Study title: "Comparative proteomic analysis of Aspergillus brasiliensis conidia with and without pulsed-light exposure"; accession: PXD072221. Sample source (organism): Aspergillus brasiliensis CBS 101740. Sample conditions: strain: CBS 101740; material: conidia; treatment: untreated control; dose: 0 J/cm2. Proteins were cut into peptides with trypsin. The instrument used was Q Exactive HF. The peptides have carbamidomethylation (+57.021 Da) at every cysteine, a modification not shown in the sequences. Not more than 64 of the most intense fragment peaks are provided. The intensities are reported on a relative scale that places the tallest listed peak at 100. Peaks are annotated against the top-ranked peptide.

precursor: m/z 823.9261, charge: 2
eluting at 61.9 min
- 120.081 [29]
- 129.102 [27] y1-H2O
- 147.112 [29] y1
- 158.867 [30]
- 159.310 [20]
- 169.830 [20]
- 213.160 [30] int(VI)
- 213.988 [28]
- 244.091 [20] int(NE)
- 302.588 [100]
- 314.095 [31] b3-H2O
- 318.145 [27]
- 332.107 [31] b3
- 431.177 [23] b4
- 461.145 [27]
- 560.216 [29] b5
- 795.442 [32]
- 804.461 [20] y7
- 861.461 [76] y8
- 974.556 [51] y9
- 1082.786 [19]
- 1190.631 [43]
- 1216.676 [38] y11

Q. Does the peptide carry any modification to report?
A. Modifications to report: none.

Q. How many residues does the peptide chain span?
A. Peptide length = 15 residues.

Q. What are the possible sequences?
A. DSEVEIIGTTNEVIK, confident, 99%